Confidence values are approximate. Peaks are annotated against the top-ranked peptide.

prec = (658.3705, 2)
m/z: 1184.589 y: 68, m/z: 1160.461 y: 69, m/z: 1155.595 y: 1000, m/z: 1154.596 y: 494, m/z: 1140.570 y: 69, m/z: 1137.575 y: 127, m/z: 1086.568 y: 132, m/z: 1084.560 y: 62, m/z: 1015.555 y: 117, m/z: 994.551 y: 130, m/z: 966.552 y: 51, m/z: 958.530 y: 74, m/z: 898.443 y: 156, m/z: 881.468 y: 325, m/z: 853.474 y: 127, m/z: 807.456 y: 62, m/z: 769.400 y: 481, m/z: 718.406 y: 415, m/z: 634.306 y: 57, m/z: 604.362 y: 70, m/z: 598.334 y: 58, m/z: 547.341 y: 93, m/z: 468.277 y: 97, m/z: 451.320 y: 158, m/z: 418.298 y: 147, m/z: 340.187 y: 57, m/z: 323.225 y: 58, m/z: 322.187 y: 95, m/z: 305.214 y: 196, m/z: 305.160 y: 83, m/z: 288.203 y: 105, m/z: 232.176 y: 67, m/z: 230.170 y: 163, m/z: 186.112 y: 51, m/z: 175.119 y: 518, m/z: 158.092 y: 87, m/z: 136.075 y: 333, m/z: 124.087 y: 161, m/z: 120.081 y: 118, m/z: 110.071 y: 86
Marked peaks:
m/z 175.119: y1
m/z 322.187: y2
m/z 598.334: y4
m/z 769.400: y6
m/z 898.443: y7
m/z 418.298: b1
m/z 547.341: b2
m/z 604.362: b3
m/z 718.406: b4
m/z 881.468: b5
m/z 994.551: b6
m/z 158.092: y1-NH3
m/z 305.160: y2-NH3
m/z 853.474: a5
m/z 966.552: a6
m/z 120.081: immonium F
m/z 136.075: immonium Y
m/z 305.214: whole tag
Possible sequences:
  (+304.21)-LEGNYLFR, 99%
Mods: a TMTpro tag on the N-terminus
Formula: C55[13C]7H95N13[15N]2O16
Theoretical neutral mass: 1314.7257 Da
Bonds covered: 7 of 7
From protein: Leucine-rich repeat-containing protein 20 (Lrrc20, Q8CI70)
Location: 81-88
Neutral mass: 1314.726 Da

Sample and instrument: Sample source (organism): Mus musculus. Conditions of this sample: strain: C57BL/6J; genotype: wild type; mixed in run: ages 6, 15, 24 and 30 months. The protein sample was treated with trypsin for digestion. The measurements were made on Orbitrap Fusion Lumos.